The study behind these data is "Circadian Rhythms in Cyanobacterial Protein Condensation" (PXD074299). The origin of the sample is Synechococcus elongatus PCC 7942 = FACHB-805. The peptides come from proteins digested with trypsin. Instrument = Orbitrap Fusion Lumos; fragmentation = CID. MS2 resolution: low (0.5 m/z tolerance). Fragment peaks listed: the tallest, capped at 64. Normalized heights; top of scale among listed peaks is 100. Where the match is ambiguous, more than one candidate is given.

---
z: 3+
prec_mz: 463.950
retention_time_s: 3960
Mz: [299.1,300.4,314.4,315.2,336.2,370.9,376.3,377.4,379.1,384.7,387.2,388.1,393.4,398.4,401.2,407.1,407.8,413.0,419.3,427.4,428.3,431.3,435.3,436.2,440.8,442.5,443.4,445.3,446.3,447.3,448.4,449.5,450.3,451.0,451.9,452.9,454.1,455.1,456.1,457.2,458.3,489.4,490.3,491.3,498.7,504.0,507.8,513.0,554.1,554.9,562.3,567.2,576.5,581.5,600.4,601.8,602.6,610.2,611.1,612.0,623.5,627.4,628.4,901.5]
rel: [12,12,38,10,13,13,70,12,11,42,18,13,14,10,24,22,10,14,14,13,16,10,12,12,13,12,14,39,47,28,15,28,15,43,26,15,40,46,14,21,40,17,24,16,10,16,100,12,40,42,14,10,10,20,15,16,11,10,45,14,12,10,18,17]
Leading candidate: [TMT6plex]-TAVVADDLK[TMT6plex] (0.90)
Calculated monoisotopic mass: 1388.8281 Da
Matched intensity: 26%
Bond coverage: 5 of 8
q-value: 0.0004
Residues whose order the peaks leave open: T1-V3
Matched peaks:
336.2	b5^2+
376.3	y1
377.4	y1 13C
384.7	b6-18^2+
445.3	y6^2+
458.3	precursor-18^3+
489.4	y2
507.8	b8^2+
600.4	b4
901.5	b7